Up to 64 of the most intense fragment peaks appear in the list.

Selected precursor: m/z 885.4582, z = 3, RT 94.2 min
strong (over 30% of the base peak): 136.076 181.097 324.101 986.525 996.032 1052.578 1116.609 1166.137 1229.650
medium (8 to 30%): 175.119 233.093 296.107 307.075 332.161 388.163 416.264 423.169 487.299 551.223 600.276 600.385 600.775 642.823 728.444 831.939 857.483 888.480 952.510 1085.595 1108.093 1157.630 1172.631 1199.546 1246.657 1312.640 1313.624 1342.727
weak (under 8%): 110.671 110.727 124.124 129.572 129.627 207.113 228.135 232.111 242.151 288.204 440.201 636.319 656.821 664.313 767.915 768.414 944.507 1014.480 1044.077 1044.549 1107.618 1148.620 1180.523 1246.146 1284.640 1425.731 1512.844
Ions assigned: nothing assigned
Assignment: unassigned
Measured neutral mass: 2653.353 Da

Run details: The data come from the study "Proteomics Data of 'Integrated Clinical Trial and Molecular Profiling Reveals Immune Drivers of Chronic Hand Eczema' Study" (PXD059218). Organism: Homo sapiens. Conditions of this sample: material: skin. Enzymatic digestion was performed using trypsin. The mass spectrometer used was Orbitrap Exploris 480, with HCD as the fragmentation method.